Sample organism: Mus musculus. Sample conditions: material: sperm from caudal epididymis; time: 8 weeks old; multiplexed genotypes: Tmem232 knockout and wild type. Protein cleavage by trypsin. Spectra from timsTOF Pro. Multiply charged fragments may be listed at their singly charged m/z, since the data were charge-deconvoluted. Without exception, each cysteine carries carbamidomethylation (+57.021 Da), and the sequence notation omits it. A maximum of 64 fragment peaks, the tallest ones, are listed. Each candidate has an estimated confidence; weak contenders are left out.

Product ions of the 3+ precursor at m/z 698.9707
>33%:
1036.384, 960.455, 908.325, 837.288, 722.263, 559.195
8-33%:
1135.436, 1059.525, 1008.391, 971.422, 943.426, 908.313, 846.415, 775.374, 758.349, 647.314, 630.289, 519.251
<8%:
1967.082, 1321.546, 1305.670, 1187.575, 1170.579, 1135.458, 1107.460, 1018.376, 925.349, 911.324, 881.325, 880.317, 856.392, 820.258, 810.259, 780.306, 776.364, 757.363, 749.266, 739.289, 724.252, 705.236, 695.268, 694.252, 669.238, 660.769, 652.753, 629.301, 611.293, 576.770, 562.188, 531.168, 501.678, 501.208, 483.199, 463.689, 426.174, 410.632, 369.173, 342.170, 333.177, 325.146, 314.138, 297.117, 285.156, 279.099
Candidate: M[Oxidation]E[Dehydrated]WNYDAQVNAQQWADK (0.75); else ME[Dehydrated]W[Oxidation]NYDAQVNAQQWADK (0.10)
These differ only in where the modification sits.
Taxon: Mus musculus
Neutral mass: 2093.890 Da
Peak labels (first sequence): 279.099 -> internal-YD; 285.156 -> internal-VNA; 333.177 -> y3; 501.208 -> internal-QWAD; 519.251 -> y4; 559.195 -> b4; 629.301 -> y5-H2O; 630.289 -> y5-NH3; 647.314 -> y5; 705.236 -> b5-NH3; 722.263 -> b5; 757.363 -> y6-H2O; 758.349 -> y6-NH3; 775.374 -> y6; 820.258 -> b6-NH3; 837.288 -> b6; 846.415 -> y7; 908.325 -> b7; 943.426 -> y8-NH3; 960.455 -> y8; 1008.391 -> a8; 1018.376 -> b8-H2O; 1036.384 -> b8; 1059.525 -> y9; 1107.460 -> a9; 1135.458 -> b9; 1187.575 -> y10